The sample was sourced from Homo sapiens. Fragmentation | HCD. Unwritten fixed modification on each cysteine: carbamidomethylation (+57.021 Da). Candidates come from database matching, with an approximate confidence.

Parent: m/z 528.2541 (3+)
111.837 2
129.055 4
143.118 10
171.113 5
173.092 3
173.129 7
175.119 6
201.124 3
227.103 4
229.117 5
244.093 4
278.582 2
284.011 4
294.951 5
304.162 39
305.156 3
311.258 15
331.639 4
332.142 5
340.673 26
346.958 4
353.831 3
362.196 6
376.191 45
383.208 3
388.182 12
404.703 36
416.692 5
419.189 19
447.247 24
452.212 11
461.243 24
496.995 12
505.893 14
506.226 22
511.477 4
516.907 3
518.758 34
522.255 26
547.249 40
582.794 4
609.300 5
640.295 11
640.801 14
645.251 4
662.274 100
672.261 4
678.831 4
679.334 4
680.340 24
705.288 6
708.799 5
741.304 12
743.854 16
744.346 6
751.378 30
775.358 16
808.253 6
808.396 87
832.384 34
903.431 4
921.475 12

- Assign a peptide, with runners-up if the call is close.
  PERPEAAGLDQDER - 0.99

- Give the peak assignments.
  175.119: y1 | 304.162: y2 | 419.189: y3 | 547.249: y4 | 662.274: y5 | 331.639: y5(2+) | 775.358: y6 | 388.182: y6(2+) | 832.384: y7 | 416.692: y7(2+) | 903.431: y8 | 452.212: y8(2+) | 678.831: y12(2+) | 227.103: b2 | 383.208: b3 | 609.300: b5 | 305.156: b5(2+) | 680.340: b6 | 340.673: b6(2+) | 751.378: b7 | 376.191: b7(2+) | 808.396: b8 | 404.703: b8(2+) | 921.475: b9 | 461.243: b9(2+) | 518.758: b10(2+) | 582.794: b11(2+) | 640.295: b12(2+) | 645.251: y5-17 | 522.255: parent-18(3+) | 143.118: int GL-28 | 171.113: int GL | 201.124: int LD-28 | 229.117: int LD | 244.093: int DQ | 640.801: b12(2+) iso1 | 679.334: y12(2+) iso1

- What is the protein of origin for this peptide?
  Ribonucleoside-diphosphate reductase subunit M2 B (RRM2B, Q7LG56), residues 4 to 17.

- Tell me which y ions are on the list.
  y1, y2, y3, y4, y5, y6, y7, y8 and y12.